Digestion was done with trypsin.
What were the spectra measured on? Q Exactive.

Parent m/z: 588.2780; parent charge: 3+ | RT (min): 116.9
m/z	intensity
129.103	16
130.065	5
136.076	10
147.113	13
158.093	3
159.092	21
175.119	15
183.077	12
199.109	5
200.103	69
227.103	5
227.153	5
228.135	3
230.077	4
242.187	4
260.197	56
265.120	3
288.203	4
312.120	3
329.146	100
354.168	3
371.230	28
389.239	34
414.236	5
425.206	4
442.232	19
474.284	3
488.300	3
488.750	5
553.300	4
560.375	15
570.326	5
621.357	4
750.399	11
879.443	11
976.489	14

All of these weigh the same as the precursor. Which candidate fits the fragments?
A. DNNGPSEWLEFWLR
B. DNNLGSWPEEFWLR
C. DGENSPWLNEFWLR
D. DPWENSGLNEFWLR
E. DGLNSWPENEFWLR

Choice B, DNNLGSWPEEFWLR. b and y ions matched in the spectrum: 6 for A, 9 for B, 5 for C, 5 for D and 5 for E.

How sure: secure
Identified fragments: 175.12 is y1, 288.20 is y2, 474.28 is y3, 621.36 is y4, 750.40 is y5, 879.44 is y6, 976.49 is y7, 488.75 is y7²⁺, 230.08 is b2, 158.09 is y1-NH3, 159.09 is W immonium